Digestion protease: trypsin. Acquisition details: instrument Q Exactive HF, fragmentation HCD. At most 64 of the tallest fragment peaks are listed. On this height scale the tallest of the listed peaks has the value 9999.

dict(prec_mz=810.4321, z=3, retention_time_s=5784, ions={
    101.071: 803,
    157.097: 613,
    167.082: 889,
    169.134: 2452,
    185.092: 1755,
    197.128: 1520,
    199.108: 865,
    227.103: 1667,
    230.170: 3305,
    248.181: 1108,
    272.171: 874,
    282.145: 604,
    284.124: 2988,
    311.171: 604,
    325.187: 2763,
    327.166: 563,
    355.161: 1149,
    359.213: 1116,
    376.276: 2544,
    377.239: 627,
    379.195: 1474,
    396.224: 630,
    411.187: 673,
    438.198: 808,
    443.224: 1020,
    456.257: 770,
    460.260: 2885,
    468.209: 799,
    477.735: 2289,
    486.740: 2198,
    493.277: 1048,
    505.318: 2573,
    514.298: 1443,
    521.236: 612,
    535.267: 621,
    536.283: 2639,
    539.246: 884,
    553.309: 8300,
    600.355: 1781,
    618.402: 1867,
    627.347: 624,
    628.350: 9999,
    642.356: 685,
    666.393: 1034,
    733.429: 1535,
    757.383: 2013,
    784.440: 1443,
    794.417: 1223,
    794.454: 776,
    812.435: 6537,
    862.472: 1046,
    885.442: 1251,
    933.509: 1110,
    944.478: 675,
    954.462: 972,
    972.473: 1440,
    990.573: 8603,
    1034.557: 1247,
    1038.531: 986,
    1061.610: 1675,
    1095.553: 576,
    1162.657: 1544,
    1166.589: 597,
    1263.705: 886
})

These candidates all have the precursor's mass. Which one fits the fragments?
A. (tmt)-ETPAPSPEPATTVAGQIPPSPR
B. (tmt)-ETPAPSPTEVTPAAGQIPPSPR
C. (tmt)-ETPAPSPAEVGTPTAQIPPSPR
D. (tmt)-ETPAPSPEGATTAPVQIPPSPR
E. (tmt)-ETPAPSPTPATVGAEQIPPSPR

The peptide is (tmt)-ETPAPSPEGATTAPVQIPPSPR (D).

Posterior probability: 99%
Marked peaks: 628.350 b4, 990.573 y9, 553.309 y5, 812.435 b6, 230.170 cleaved tag, 284.124 int. PEG, 460.260 b2, 325.187 y6-NH3++, 536.283 y5-NH3, 169.134 int. PV-CO, 600.355 a4, 185.092 int. PS, 1061.610 y10, 227.103 int. PE, 1162.657 y11, 197.128 int. PV, 379.195 int. PPSP, 784.440 a6, 794.417 b6-H2O, 355.161 int. PEGA, 359.213 b1, 666.393 y6, 1038.531 b8, 167.082 int. PS-H2O, 1263.705 y12, 539.246 int. PSPEGA, 272.171 y2, 199.108 int. TP, 101.071 imm Q, 468.209 int. PSPEG, 794.454 y7, 456.257 y4, 411.187 int. PSPE, 396.224 int. APVQ, 157.097 int. PS-CO, 282.145 int. PSP, 1166.589 b10, 1095.553 b9